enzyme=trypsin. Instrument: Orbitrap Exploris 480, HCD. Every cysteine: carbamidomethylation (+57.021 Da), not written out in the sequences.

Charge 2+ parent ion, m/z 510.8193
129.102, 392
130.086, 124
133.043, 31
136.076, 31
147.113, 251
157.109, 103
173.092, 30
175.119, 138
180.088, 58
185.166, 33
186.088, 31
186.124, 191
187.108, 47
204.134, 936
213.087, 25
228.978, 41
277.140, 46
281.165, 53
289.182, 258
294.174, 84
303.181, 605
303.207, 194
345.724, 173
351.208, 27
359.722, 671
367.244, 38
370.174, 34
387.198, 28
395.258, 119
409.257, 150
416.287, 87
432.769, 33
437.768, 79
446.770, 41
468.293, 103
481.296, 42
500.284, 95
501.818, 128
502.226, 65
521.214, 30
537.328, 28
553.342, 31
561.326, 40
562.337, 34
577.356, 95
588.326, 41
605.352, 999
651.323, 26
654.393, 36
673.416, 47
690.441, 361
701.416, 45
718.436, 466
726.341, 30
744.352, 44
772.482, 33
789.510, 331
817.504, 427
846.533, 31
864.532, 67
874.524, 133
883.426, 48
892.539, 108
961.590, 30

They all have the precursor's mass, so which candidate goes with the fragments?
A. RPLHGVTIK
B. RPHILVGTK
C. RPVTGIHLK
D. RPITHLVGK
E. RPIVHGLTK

(D)
Per candidate, the matched b and y ions number 9 for A, 5 for B, 5 for C, 17 for D and 7 for E.

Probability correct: 99%
Interpreted peaks: {"b5": 605.352, "y2": 204.134, "b6 2+": 359.722, "b5 2+": 303.181, "b6": 718.436, "b7": 817.504, "y1-H2O": 129.102, "a6": 690.441, "a7": 789.510, "y1": 147.113, "y2-H2O": 186.124, "b7 2+": 409.257, "b8": 874.524, "precursor-H2O 2+": 501.818, "y1-NH3": 130.086, "b4": 468.293, "a5": 577.356, "y4": 416.287, "b5-H2O 2+": 294.174, "b8 2+": 437.768, "y8": 864.532, "y2-NH3": 187.108, "b6-NH3": 701.416, "b5-NH3": 588.326, "b3": 367.244, "y6": 654.393, "internal-PITHL": 562.337, "y8 2+": 432.769, "a8": 846.533, "y5": 553.342, "b6-NH3 2+": 351.208}